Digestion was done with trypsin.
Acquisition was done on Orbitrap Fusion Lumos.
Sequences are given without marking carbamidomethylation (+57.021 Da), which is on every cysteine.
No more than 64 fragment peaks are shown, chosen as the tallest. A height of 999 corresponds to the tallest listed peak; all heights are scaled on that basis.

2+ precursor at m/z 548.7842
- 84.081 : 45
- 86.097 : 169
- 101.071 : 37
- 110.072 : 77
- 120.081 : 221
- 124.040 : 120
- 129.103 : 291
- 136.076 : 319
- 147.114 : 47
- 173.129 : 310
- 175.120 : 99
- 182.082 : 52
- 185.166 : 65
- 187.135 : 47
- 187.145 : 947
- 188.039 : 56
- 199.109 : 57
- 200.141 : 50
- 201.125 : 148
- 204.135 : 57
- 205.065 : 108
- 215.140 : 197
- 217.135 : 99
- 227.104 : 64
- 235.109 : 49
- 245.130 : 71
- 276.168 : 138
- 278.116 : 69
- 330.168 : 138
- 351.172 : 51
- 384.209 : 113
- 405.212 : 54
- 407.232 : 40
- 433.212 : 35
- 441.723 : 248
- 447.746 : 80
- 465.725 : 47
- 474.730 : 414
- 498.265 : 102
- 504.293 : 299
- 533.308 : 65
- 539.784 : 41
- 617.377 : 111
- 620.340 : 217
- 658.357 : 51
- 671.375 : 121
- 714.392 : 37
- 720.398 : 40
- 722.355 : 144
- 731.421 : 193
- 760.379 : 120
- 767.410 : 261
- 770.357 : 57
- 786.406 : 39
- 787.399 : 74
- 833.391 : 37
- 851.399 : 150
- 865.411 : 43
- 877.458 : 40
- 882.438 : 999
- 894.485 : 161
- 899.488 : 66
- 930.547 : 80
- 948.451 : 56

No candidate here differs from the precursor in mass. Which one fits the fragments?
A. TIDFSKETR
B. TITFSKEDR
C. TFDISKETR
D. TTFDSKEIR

A: TIDFSKETR. Matching the b and y ions to the spectrum gives 12 for A, 5 for B, 6 for C and 4 for D.

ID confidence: very high
Interpreted peaks: 882.44 y7 | 187.15 a2 | 767.41 y6 | 441.72 y7^2 | 120.08 immonium F | 620.34 y5 | 215.14 b2 | 86.10 immonium L/I | 276.17 y2 | 330.17 b3 | 384.21 y6^2 | 498.27 y8^2 | 175.12 y1 | 533.31 y4 | 405.21 y3 | 235.11 int FS | 84.08 immonium K-17 | 865.41 y7-17 | 539.78 parent-18^2 | 433.21 y7-17^2
Likely also present: FPEGTNVM(+15.99)GK (2+), giving 147.11 y1 | 204.14 y2 | 245.13 b2 | 351.17 y3 | 722.36 y7 | 851.40 y8 | 948.45 y9